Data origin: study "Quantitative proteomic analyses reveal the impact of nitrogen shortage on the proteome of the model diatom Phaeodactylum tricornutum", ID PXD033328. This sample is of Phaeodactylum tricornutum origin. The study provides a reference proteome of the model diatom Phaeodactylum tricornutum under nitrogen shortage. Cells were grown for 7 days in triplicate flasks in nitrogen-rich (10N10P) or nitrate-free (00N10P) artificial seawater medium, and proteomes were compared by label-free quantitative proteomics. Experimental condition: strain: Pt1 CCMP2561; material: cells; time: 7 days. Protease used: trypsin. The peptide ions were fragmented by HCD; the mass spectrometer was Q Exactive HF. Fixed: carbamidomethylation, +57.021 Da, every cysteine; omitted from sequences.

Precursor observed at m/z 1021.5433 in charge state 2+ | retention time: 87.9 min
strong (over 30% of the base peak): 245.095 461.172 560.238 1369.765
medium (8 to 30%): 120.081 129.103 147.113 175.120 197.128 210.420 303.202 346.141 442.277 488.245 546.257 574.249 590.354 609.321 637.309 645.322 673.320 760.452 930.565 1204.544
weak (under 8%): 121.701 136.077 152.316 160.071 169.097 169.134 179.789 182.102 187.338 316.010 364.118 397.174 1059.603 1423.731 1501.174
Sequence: VPM[Oxidation]TDIPNVEGLGLSTVGVK
Match probability: 90%
Chemical formula: C89H152N22O30S; Monoisotopic mass: 2041.0765 Da; Matched intensity: 66%; Bonds covered: 9 of 19; From protein: Glutathione reductase (PTTT1_LOCUS31322, A0A8J9SQ58); Location: 276-295; Observed mass: 2041.072 Da; Residues whose order the peaks leave open: V1-P2, M3-D5, P7-V9, G11-L12, G13-L14, S15-V17, G18-V19
Labelled peaks:
* 147.113 = y1
* 303.202 = y3
* 590.354 = y6
* 760.452 = y8
* 930.565 = y10
* 1059.603 = y11
* 1369.765 = y14
* 197.128 = b2
* 560.238 = b5
* 673.320 = b6
* 129.103 = y1-H2O
* 609.321 = b6-CH4SO
* 169.134 = a2
* 645.322 = a6
* 245.095 = internal PM[Oxidation]
* 346.141 = internal PM[Oxidation]T
* 364.118 = internal M[Oxidation]TD
* 461.172 = internal PM[Oxidation]TD